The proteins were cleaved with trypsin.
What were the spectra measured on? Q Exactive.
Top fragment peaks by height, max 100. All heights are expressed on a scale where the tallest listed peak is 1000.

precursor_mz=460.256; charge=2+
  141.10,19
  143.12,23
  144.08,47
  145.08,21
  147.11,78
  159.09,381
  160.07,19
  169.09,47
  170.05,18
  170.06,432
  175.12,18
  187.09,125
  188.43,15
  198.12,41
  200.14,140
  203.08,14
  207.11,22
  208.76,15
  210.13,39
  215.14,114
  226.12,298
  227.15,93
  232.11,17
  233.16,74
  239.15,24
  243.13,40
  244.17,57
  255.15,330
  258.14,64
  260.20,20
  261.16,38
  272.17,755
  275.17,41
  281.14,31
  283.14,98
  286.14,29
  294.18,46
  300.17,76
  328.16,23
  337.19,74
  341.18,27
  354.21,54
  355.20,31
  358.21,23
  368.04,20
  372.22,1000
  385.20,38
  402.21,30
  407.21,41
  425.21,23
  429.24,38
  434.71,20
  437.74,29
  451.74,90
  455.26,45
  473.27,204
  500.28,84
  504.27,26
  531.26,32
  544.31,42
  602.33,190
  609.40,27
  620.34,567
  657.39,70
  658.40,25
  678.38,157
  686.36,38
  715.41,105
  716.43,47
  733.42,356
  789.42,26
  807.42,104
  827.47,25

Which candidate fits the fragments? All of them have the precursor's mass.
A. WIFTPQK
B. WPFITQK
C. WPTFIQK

A (WIFTPQK).

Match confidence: 0.99
Peak identities: y1 147.11, imm(W) 159.09, internal-PQ-CO 198.12, internal-PQ 226.12, internal-IF-CO 233.16, y2-NH3 258.14, internal-IF 261.16, a2 272.17, y2 275.17, b2 300.17, y3-H2O 354.21, y3-NH3 355.20, y6-H2O(2+) 358.21, y3 372.22, prec-NH3(2+) 451.74, y4-H2O 455.26, y4 473.27, y5-H2O 602.33, y5 620.34, y6-H2O 715.41, y6 733.42